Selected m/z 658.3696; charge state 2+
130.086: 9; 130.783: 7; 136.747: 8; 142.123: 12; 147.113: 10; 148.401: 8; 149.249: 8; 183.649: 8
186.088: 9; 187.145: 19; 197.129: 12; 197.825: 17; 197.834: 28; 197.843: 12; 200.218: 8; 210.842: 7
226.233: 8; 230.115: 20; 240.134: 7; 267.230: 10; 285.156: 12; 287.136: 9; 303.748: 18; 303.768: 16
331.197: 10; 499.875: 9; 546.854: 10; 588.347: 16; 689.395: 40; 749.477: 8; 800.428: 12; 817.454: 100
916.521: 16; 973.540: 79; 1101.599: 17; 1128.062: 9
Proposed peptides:
  ITQGVQTTRPSK	almost certain, 99%
Elemental formula: C55H98N18O19
Precursor error: -0.7 ppm
Bond coverage: 8 of 11
Protein: Immmunoglobulin lambda light chain variable region (IGL, A0A0A1E487)
Protein positions: 180-191
Stretches of unproven order: I1-T2, T8-R9, P10-S11
Matched peaks: 817.454 y7+, 973.540 y9+, 689.395 y6+, 230.115 internal TQ, 187.145 a2+, 1101.599 y10+, 916.521 y8+, 588.347 y5+, 285.156 internal QGV, 800.428 y7-NH3+, 197.129 b2-H2O+, 147.113 y1+, 331.197 y3+, 287.136 internal TQG, 186.088 internal QG, 130.086 y1-NH3+

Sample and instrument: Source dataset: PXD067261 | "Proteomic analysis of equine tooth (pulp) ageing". The sample originates from Equus caballus. Recorded for this sample: material: dental pulp of cheek tooth; extract: guanidine hydrochloride extract. Proteolysis: trypsin. Data were collected on Q Exactive HF.